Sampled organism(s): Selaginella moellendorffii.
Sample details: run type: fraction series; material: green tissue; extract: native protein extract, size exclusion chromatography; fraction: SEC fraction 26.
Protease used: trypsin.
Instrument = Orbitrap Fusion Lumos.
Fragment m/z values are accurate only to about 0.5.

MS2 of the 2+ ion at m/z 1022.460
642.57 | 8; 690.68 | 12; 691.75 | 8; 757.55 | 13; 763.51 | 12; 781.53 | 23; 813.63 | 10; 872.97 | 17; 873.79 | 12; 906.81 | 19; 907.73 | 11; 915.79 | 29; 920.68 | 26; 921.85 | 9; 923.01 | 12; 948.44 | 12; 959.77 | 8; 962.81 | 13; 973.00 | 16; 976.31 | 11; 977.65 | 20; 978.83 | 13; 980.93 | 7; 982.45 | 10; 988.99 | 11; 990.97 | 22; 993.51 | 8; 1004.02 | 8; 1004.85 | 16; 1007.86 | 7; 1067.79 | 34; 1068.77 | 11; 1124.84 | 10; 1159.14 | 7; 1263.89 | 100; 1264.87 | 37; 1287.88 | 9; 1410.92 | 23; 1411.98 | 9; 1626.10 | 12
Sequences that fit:
* DVGFSQM[+15.9949]PVFYDGQFYK (99%)
Modifications: oxidation on M7; Formula: C96H130N20O28S; Backbone bonds with an ion: 8 of 16; Observed mass: 2042.905 Da; Order taken from the database: D1-V2, G3-F4, S5-Q6, P8-V9, G13-K17
Peak annotations:
642.57,y5
757.55,y6
763.51,b7-H2O
781.53,b7
813.63,y13²⁺
906.81,y15-H2O²⁺
915.79,y15²⁺
920.68,y7
921.85,y7 13C
959.77,b9-H2O
977.65,b9
978.83,b9 13C
1067.79,y8
1068.77,y8 13C
1124.84,b10
1263.89,y10
1264.87,y10 13C
1287.88,b11
1410.92,y11
1411.98,y11 13C
1626.10,y13